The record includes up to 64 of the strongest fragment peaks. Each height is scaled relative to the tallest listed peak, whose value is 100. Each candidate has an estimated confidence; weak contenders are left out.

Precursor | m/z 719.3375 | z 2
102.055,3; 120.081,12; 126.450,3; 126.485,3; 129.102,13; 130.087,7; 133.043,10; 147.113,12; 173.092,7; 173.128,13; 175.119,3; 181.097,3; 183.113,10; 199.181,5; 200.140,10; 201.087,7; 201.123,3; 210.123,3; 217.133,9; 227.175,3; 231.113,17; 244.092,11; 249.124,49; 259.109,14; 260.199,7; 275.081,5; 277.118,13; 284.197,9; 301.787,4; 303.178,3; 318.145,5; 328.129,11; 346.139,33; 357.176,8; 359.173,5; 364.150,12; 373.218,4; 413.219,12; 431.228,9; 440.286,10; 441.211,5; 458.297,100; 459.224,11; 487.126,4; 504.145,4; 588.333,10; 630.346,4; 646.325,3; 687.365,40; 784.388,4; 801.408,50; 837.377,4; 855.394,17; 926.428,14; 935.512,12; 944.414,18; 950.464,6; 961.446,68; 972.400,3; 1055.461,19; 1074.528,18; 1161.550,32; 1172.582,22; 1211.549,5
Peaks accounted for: y1 +K 147.113, y2 +I 260.199, y4 +PT 458.297, y6 +GD 630.346, y7 +G 687.365, y8 +N 801.408, y9 +C[Carbamidomethyl] 961.446, y10 +L 1074.528, y11 +S 1161.550, b2 +EF 277.118, b3 +S 364.150, y1-18 129.102, y1-17 130.087, y4-18 440.286, y8-17 784.388, y9-17 944.414, b2-18 259.109, b3-18 346.139, b4-18 459.224, a1 102.055, a2 249.124, SL-28 internal 173.128, SL-18 internal 183.113, SL internal 201.123, C[Carbamidomethyl]N internal 275.081, imm. F 120.081, imm. C(cam) 133.043
Rank 1: EFSLC[Carbamidomethyl]NGGDPTIK (confidence 99%)
Modified residues: carbamidomethylation on C5
Precursor error: -0.1 ppm
Explained intensity: 67%
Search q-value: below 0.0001
Source protein: Uncharacterized protein (SMACR_04784, A0A8S9A434)
Residues whose order the peaks leave open: E1-F2, G8-D9, P10-T11

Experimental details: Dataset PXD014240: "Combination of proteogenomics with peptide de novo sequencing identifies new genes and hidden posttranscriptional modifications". The sample comes from Sordaria macrospora. Recorded for this sample: strain: R19027 (wild type); genotype: wild type; genome: PRJNA391581; material: mycelium; time: 7 days; medium: BMM liquid medium; method: trypsin digestion, pH 8. Proteins were proteolysed with trypsin.